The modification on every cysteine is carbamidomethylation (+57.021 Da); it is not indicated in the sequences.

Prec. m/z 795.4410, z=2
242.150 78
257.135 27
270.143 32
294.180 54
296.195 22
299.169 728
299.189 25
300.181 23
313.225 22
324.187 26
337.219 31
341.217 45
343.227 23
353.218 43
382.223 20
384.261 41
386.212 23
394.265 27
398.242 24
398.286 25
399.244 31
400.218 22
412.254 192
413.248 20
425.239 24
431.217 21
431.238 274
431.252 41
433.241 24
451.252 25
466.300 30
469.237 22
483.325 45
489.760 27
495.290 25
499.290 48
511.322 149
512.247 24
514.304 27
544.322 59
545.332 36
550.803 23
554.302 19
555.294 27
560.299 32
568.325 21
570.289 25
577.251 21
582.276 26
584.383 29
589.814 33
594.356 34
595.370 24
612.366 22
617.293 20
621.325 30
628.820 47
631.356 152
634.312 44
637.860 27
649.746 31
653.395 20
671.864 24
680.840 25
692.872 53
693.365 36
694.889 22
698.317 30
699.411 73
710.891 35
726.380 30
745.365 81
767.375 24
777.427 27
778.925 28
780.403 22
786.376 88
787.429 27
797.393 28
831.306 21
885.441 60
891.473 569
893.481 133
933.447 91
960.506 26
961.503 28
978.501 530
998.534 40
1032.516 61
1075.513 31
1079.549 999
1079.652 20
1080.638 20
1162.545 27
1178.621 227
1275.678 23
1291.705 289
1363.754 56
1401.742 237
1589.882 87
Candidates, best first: {"GIQIVTSPYSIHFK": "99%"}
Molecular formula: C75H116N18O20; Explained intensity: 67%; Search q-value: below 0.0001; Observed mass: 1588.867 Da; Residues whose order the peaks leave open: G1-Q3, P8-Y9, F13-K14
Ions assigned: 242.150 [IQ internal], 294.180 [y2], 299.169 [b3], 341.217 [QIV internal], 384.261 [a4], 412.254 [b4], 431.238 [y3], 483.325 [a5], 489.760 [y8^2], 511.322 [b5], 544.322 [y4], 589.814 [y10^2], 594.356 [b6-H2O], 612.366 [b6], 631.356 [y5], 699.411 [b7], 745.365 [PYSIHF internal], 891.473 [y7], 960.506 [y8-H2O], 961.503 [y8-H2O M+1], 978.501 [y8], 1079.549 [y9], 1178.621 [y10], 1291.705 [y11], 1401.742 [y12-H2O]

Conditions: Peptides were generated by digestion with trypsin. Spectra from timsTOF Pro.